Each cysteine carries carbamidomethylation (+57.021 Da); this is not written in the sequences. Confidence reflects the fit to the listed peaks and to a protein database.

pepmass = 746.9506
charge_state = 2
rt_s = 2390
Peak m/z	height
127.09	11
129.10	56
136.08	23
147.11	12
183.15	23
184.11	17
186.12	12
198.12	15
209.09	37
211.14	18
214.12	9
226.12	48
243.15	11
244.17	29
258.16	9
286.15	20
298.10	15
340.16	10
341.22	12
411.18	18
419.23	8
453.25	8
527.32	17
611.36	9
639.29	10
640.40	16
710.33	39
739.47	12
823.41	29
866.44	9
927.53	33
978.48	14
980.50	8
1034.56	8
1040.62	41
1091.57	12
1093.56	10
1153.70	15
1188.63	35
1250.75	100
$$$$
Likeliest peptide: NKPILGMVIIN[Ammonia-loss]GLK, moderate, 70%
Observed mass: 1491.887 Da
Peak annotations: y1-H2O at 129.10; y1 at 147.11; b2-NH3 at 226.12; b2 at 243.15; y5 at 527.32; int. PILGMV at 611.36; y6 at 640.40; y7 at 739.47; y9 at 927.53; y10 at 1040.62; y11 at 1153.70; y12 at 1250.75

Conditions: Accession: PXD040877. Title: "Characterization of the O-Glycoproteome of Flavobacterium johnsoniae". Derived from Flavobacterium johnsoniae UW101. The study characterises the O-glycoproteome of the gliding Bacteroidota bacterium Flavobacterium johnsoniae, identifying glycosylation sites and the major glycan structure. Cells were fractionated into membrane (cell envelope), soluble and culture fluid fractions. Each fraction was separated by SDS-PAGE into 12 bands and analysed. Sample conditions: strain: UW101; extract: SDS-PAGE gel bands, trypsin digest. The sample was digested using trypsin. Spectra from Orbitrap Fusion Lumos.